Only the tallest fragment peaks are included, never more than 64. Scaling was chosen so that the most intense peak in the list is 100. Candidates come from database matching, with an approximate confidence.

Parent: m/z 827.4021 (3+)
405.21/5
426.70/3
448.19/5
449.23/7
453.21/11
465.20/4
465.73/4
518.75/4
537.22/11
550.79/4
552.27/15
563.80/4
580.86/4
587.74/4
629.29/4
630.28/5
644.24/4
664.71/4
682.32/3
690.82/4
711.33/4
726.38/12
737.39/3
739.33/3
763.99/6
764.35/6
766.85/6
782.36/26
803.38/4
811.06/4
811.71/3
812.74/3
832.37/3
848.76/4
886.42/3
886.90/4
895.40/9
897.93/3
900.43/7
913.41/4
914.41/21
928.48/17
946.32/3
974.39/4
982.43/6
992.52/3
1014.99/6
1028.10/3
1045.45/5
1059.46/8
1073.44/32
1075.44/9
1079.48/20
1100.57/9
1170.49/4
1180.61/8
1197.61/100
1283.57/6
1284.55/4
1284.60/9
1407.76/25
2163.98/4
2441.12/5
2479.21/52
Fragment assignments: 726.38 [y7]; 928.48 [y9 +TT]; 1100.57 [y11 +TA]; 550.79 [y11++]; 1197.61 [y12 +P]; 1407.76 [y14 +PL]; 900.43 [y17++ +TMC[+57.0215]]; 453.21 [b4]; 552.27 [b5 +V]; 782.36 [b7 +ET]; 913.41 [b8 +M]; 1073.44 [b9 +C[+57.0215]]; 537.22 [b9++]; 1170.49 [b10 +P]; 1283.57 [b11 +L]; 690.82 [b12++ +P]; 405.21 [y8-H2O++]; 764.35 [b7-H2O]; 895.40 [b8-H2O]; 1045.45 [a9]
Candidate: SHEVVETMC[+57.0215]PLPTATTGNVHTAK [99%]
Calculated mass: 2479.1835 Da
Mass error: +0.4 ppm
Explained intensity: 53%
Observed mass: 2479.184 Da
Order not shown by the fragments: S1-V4, T13-A14, G17-K23

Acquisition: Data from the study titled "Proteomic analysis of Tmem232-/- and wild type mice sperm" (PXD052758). Sample organism: Mus musculus. The sample: material: sperm from caudal epididymis; time: 8 weeks old; multiplexed genotypes: Tmem232 knockout and wild type. Peptides were produced with trypsin as the protease. Acquisition was done on timsTOF Pro. Note that fragments of known charge are reported as if singly charged.